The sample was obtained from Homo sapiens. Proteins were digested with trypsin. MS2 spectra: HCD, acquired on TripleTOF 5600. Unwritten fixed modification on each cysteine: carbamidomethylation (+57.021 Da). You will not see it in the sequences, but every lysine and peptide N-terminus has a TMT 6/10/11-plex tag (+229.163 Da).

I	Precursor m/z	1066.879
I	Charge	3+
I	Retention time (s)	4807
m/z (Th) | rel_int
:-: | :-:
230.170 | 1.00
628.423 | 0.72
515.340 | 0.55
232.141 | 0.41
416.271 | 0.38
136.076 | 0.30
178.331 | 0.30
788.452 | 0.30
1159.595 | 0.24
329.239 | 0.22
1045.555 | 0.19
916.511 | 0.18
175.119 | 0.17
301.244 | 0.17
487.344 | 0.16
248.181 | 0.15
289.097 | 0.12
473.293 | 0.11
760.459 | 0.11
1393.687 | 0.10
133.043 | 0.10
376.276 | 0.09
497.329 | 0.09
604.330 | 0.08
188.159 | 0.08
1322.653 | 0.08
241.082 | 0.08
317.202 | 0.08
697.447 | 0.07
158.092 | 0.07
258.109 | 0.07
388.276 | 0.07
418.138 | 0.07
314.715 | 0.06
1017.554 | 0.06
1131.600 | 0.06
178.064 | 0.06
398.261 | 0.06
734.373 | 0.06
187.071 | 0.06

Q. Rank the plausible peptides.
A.
1) VSVLCQENYLIQEGEEITCKDGR [99%]

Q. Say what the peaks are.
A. {"133.043": "imm C(cam)", "136.076": "imm Y", "158.092": "y1-NH3+", "175.119": "y1+", "187.071": "int(EG)", "230.170": "whole tag", "232.141": "y2+", "258.109": "int(QE)", "289.097": "int(CQ)", "301.244": "a1+", "329.239": "b1+", "388.276": "a2+", "398.261": "b2-H2O+", "416.271": "b2+", "418.138": "int(CQE)", "473.293": "int(KD)", "487.344": "a3+", "497.329": "b3-H2O+", "515.340": "b3+", "628.423": "b4+", "734.373": "int(TCKD)", "760.459": "a5+", "788.452": "b5+", "916.511": "b6+", "1017.554": "a7+", "1045.555": "b7+", "1131.600": "a8+", "1159.595": "b8+", "1322.653": "b9+", "1393.687": "y10+"}

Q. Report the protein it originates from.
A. Complement factor H (CFH, P08603), residues 835 to 857.

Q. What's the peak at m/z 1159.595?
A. Peak m/z 1159.595 -> b8+: the first 8 residues (VSVLCQEN), charge 1+.

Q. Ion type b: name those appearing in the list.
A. b1, b2, b3, b4, b5, b6, b7, b8 and b9.

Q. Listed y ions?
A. y1, y2 and y10.